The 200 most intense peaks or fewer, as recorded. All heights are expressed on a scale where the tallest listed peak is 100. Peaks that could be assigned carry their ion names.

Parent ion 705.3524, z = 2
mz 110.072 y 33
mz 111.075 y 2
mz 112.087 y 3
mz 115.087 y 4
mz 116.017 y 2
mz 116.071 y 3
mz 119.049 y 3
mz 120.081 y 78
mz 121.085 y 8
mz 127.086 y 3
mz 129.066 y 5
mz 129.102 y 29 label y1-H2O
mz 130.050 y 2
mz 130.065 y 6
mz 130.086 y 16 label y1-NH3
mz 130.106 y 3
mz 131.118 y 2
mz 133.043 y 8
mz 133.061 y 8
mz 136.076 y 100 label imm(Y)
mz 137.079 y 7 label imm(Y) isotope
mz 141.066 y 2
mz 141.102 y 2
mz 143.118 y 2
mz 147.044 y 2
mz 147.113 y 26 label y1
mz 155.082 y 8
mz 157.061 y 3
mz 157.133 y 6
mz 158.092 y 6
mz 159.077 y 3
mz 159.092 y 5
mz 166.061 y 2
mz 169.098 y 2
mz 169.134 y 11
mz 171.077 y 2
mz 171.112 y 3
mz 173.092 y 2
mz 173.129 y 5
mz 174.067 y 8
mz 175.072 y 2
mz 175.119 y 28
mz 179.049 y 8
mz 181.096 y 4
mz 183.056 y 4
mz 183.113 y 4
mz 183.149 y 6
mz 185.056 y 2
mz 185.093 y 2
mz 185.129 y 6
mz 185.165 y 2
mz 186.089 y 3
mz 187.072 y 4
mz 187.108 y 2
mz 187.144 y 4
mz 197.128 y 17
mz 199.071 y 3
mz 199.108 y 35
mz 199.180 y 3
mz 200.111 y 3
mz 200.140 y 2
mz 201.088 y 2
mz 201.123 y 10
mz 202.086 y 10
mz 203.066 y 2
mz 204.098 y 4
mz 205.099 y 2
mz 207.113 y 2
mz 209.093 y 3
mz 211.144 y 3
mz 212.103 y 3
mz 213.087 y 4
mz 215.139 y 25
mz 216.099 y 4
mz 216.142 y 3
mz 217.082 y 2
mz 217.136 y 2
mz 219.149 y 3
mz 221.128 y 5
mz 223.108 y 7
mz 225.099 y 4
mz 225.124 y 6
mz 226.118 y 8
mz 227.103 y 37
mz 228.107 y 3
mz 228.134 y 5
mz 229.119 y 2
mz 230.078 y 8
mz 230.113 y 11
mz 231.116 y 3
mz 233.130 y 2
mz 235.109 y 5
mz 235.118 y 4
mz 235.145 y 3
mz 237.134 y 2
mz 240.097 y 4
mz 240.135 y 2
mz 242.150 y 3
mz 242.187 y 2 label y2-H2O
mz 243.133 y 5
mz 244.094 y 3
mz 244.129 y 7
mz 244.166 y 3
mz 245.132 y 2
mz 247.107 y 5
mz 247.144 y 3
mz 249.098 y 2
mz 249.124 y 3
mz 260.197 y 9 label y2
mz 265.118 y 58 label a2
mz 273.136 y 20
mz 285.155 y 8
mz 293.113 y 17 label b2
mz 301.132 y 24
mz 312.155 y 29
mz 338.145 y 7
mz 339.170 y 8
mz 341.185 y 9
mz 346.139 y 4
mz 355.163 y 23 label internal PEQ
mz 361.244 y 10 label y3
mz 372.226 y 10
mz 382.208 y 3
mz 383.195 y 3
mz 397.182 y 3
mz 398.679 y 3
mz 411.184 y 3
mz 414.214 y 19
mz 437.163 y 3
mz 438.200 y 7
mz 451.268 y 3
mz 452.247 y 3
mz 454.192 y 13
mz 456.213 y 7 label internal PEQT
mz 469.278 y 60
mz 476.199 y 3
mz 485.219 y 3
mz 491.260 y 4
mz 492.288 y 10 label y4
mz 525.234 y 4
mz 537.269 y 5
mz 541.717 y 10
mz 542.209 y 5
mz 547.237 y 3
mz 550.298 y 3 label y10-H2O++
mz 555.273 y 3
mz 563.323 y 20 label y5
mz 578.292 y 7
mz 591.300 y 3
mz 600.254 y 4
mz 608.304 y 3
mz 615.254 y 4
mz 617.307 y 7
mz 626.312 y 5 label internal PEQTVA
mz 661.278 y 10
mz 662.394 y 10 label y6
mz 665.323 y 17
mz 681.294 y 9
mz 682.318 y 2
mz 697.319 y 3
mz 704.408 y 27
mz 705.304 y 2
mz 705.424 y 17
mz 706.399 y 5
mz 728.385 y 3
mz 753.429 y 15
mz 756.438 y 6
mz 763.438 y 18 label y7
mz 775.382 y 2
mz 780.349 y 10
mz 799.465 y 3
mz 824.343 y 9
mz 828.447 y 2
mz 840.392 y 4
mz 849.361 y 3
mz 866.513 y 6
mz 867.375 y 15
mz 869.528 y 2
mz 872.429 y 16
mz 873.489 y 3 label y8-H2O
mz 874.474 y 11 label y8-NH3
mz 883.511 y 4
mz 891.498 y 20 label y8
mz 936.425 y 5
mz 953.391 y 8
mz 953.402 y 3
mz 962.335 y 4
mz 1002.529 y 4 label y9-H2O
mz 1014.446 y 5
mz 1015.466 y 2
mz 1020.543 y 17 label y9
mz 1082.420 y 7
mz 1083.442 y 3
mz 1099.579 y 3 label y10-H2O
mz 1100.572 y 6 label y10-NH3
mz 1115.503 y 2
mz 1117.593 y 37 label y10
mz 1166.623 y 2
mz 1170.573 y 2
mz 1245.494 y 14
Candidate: YEPEQTVAMTLK - high
Molecular formula: C62H100N14O21S
Mass error: -0.4 ppm
Matched intensity: 28%
Bond coverage: 10 of 11
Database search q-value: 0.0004
Neutral mass: 1408.690 Da

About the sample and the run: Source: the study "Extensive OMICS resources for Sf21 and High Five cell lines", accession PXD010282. Organisms in this study: Spodoptera frugiperda and Trichoplusia ni. The sample: strain: Sf21; material: cells; extract: tryptic peptides, high pH reversed-phase prefractionated; method: MaxQuant Andromeda peak list, HCD FTMS. The proteins had been digested by trypsin. The peak lists were processed by MaxQuant, which moves fragments of known charge to their 1+ m/z.